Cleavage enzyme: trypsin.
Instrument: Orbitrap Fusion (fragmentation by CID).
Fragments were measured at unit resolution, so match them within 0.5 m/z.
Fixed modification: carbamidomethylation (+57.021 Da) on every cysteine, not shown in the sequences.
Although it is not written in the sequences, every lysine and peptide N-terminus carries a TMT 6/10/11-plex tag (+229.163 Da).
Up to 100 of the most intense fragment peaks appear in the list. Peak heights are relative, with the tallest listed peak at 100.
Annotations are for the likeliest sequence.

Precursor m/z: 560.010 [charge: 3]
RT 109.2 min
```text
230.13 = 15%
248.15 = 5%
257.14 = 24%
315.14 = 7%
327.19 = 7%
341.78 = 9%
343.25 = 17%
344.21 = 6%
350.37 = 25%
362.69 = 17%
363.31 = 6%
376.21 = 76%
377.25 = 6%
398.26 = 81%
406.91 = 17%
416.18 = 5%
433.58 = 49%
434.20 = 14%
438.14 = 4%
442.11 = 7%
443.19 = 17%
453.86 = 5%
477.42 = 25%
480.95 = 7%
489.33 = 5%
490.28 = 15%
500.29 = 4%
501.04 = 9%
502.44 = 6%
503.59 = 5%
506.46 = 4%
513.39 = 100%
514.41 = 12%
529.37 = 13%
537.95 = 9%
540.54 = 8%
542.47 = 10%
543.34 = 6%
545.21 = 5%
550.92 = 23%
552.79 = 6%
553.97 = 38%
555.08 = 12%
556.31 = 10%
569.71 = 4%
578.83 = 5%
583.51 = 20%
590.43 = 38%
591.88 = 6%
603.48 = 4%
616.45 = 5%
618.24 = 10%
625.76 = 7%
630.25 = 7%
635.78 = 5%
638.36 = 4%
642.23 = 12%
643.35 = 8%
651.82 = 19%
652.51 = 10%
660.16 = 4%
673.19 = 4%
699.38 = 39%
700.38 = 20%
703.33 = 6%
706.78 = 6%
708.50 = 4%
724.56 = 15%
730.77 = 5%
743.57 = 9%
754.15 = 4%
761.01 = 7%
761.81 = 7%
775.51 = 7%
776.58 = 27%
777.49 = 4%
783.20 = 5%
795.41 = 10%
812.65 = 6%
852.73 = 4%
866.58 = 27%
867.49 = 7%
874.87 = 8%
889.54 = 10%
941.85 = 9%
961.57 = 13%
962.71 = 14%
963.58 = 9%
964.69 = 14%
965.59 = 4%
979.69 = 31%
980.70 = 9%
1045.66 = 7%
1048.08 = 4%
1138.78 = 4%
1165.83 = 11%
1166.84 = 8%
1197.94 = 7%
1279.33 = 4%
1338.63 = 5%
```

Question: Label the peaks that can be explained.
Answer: 257.14: y2++ | 350.37: y3++ | 362.69: b6++ | 376.21: y1 | 377.25: y1 M+1 | 398.26: b7++ | 406.91: y4++ | 433.58: b8++ | 443.19: b3 | 490.28: b9++ | 513.39: y2 | 514.41: y2 M+1 | 553.97: p-H2O+++ | 583.51: b10++ | 618.24: y9++ | 651.82: b11++ | 699.38: y3 | 700.38: y3 M+1 | 724.56: b6 | 795.41: b7 or y4-NH3 | 812.65: y4 | 866.58: b8 | 867.49: b8 M+1 | 961.57: b9-H2O | 979.69: b9 | 980.70: b9 M+1 | 1165.83: b10 | 1166.84: b10 M+1

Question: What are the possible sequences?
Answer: AAALPAAALWHK (0.99)